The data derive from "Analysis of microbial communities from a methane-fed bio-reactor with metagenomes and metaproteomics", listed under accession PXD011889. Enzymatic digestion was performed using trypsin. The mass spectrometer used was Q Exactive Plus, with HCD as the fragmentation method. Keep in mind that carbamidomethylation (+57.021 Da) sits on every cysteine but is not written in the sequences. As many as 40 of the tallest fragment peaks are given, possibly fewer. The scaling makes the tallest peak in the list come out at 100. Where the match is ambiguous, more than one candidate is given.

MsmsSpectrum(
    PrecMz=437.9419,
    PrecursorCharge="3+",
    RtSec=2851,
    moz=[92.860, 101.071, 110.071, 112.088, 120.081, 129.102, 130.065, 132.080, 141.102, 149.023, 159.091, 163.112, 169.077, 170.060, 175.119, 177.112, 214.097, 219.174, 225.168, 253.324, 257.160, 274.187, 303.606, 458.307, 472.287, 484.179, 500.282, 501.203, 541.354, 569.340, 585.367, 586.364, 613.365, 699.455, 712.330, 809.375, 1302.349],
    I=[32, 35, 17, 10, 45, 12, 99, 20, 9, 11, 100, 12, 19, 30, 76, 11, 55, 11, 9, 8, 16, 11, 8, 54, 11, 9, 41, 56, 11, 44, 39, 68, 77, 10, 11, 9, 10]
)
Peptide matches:
  RLETLLQALVR (99%)
Molecular formula: C58H106N18O16; Mass error: +0.3 ppm; Bonds covered: 6 of 10; Protein: Rrf2 family transcriptional regulator (LMG27198_28840, A0A9W6LSW2); Residues whose order the peaks leave open: R1-T4, A8-L9
Ion assignments: 613.365 -> b5 | 175.119 -> y1 | 586.364 -> y5 | 458.307 -> y4 | 569.340 -> y5-NH3 | 500.282 -> b4 | 585.367 -> a5 | 101.071 -> immonium Q | 257.160 -> y2-NH3 | 274.187 -> y2 | 472.287 -> a4 | 112.088 -> immonium R-NH3 | 699.455 -> y6